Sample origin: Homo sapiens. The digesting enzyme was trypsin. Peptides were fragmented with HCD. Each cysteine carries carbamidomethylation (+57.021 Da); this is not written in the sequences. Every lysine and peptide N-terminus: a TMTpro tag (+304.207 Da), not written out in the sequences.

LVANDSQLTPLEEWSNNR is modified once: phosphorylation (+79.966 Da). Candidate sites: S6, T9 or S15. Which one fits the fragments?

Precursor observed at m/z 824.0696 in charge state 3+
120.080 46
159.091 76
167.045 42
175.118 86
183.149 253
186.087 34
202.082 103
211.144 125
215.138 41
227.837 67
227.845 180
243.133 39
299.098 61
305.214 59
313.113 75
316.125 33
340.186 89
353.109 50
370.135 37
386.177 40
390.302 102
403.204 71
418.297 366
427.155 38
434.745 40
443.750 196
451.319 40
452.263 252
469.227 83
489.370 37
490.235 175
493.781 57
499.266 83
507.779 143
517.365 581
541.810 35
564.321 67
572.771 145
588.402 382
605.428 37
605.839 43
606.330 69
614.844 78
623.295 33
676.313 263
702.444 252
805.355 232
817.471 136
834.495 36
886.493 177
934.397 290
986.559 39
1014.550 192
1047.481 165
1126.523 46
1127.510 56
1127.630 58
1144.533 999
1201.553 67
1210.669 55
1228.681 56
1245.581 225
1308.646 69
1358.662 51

Assigned site S6: LVANDS[Phospho]QLTPLEEWSNNR. The modification must be on S6, not on T9, to fit y10²⁺ at 623.295, y10 at 1245.581 and y11 at 1358.662. Judged by y5 at 676.313, y7 at 934.397 and y9 at 1144.533, the fit is to S6 and not to S15.

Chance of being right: 0.99
Peak assignments: 1144.533 y9, 517.365 b2, 588.402 b3, 418.297 b1, 934.397 y7, 676.313 y5, 183.149 internal-PL-CO, 702.444 b4, 805.355 y6, 1245.581 y10, 1014.550 b7-H3PO4, 886.493 b6-H3PO4, 490.235 y4, 1047.481 y8, 572.771 y9²⁺, 817.471 b5, 211.144 internal-PL, 202.082 internal-SN, 390.302 a1, 340.186 internal-PLE, 175.118 y1, 469.227 internal-PLEE, 159.091 Imm-W, 403.204 y3, 1308.646 b9-H2O, 305.214 cleaved tag, 1127.630 b8-H3PO4, 1127.510 y9-NH3, 1228.681 b9-H3PO4, 1358.662 y11, 1126.523 y9-H2O, 215.138 internal-LT, 386.177 y3-NH3, 243.133 internal-LE, 489.370 a2, 186.087 internal-AN, 316.125 internal-SNN, 623.295 y10²⁺